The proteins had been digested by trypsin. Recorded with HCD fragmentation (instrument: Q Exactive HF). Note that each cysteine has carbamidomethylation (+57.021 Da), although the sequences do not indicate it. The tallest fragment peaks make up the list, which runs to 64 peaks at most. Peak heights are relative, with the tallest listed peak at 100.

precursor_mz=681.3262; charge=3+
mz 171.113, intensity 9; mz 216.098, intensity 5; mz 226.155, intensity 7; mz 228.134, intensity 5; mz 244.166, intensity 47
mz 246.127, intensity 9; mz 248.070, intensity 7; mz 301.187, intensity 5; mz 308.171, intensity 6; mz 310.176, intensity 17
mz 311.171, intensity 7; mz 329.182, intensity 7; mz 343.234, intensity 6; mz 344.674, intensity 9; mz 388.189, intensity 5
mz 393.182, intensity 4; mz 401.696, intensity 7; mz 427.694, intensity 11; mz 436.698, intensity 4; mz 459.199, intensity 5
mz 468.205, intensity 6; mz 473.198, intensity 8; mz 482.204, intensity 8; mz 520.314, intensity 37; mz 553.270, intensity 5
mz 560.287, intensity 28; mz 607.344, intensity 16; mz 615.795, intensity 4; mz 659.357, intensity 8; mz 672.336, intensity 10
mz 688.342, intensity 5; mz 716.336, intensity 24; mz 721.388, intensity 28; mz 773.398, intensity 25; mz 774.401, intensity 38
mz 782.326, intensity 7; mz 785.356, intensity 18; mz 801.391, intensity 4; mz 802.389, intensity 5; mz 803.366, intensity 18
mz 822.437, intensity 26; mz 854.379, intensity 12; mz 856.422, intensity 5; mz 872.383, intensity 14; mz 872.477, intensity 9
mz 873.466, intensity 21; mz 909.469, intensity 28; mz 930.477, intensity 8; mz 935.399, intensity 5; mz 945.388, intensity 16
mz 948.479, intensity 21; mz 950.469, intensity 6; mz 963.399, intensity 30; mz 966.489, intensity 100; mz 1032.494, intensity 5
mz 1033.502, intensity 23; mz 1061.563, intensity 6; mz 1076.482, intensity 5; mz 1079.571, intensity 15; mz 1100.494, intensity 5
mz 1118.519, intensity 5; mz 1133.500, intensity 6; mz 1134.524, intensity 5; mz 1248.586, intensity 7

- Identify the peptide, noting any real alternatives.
  GIHSTGYSCLGSTNSPLYK (99%)

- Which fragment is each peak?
  966.489  y9
520.314  y4
963.399  b9
721.388  y6
909.469  y8
822.437  y7
716.336  b7
948.479  y9-H2O
803.366  b8
785.356  b8-H2O
310.176  y2
945.388  b9-H2O
607.344  y5
1079.571  y10
171.113  b2
473.198  b9-H2O^2+
482.204  b9^2+
248.070  internal SC
1133.500  b11
308.171  b3
1061.563  y10-H2O
935.399  a9
553.270  b6
1076.482  b10
688.342  a7
216.098  internal TN
393.182  b8-H2O^2+
Looks chimeric with: LGGTCVNVGCVPK/2 at m/z 680.84, with b3 228.134, y2 244.166, b4 329.182, y3 343.234, y5 560.287, y6 659.357, y7 773.398, b8 801.391, y9 1032.494